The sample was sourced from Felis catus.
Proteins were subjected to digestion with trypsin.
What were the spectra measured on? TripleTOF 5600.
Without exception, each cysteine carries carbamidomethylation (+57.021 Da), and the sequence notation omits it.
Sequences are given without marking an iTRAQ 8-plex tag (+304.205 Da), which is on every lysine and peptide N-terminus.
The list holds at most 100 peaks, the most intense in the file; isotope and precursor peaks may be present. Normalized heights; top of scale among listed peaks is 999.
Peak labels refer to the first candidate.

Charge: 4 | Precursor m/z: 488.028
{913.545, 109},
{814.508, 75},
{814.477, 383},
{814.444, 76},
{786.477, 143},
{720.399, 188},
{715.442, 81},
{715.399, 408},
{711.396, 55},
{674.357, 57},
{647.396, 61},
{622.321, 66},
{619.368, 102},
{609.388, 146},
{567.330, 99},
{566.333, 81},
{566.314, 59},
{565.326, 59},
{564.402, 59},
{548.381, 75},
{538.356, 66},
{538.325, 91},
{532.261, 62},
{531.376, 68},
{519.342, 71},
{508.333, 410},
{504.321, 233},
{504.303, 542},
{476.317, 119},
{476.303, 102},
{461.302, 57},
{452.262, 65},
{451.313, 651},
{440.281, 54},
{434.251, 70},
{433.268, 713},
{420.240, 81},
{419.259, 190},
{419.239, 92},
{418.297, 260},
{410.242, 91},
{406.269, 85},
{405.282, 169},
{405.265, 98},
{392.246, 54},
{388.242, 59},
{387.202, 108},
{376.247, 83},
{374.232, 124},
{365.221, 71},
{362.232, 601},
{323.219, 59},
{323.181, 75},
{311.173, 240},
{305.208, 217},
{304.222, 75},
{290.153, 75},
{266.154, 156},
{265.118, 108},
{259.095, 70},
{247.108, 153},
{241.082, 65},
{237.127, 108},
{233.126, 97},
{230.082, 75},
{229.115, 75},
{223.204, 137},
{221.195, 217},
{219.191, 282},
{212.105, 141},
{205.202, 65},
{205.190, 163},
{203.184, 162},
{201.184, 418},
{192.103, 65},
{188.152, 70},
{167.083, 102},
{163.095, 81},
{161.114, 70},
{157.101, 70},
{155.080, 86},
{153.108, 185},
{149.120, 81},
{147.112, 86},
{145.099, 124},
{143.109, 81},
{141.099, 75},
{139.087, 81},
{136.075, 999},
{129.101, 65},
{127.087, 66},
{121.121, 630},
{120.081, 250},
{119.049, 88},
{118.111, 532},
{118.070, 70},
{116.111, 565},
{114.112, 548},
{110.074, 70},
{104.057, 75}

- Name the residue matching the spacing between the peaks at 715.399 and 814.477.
  The gap equals 99.078 and corresponds to valine (V), which has a residue mass of 99.068.

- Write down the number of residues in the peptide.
  Number of residues: 13.

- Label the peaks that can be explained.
  136.08 is immonium Y; 433.27 is b2; 451.31 is y1; 121.12 is reporter; 362.23 is b1; 116.11 is reporter; 114.11 is reporter; 504.30 is b3; 118.11 is reporter; 508.33 is y2; 715.40 is b5; 814.48 is b6; 305.21 is whole tag; 405.28 is a2; 609.39 is y3; 786.48 is a6; 476.32 is a3; 913.55 is b7

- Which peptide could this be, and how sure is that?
  GAAPNVVYTYTGK
ID confidence: confident, 99%
Alternatives: n/a

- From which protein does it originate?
  Cleavage and polyadenylation specificity factor subunit 6 (CPSF6, A0ABI7WX50), residues 67 to 79.

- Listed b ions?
  b1, b2, b3, b5, b6 and b7.

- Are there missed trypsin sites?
  No, none.

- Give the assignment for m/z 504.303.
  The annotation at m/z 504.303 is b3, which stands for the first 3 residues (GAA), charge 1+.